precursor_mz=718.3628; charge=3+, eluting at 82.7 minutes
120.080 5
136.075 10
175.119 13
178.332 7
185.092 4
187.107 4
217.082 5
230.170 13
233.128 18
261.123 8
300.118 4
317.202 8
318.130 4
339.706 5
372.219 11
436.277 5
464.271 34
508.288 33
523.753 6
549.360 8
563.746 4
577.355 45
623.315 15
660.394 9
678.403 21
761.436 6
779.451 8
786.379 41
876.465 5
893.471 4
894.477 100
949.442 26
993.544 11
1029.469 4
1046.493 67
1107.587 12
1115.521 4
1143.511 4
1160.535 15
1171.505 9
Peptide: [+229.1629]-SFITTDVNPYYDSFVR, probability 0.99
Calculated monoisotopic mass: 2152.0680 Da
Intensity explained: 91%
Measured neutral mass: 2152.067 Da
Residues the ladder does not order: S13-V15
Interpreted peaks:
894.477  b6
1046.493  y8
577.355  b3
786.379  y6
464.271  b2
508.288  y4
949.442  y7
678.403  b4
233.128  int(PY-28)
623.315  y5
1160.535  y9
230.170  intact tag
175.119  y1
1107.587  b8
993.544  b7
136.075  immonium Y
660.394  b4-18
261.123  int(PY)
779.451  b5
549.360  a3
317.202  b1
523.753  y8(2+)
761.436  b5-18
436.277  a2
876.465  b6-18
120.080  immonium F
217.082  int(TD)
1029.469  y8-17
300.118  int(TTD-18)
318.130  int(TTD)
1143.511  y9-17

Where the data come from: Derived from Homo sapiens. Sample conditions: material: cultured cells. For digestion, trypsin was used. The spectra come from Orbitrap Fusion Lumos, and fragmentation was by HCD.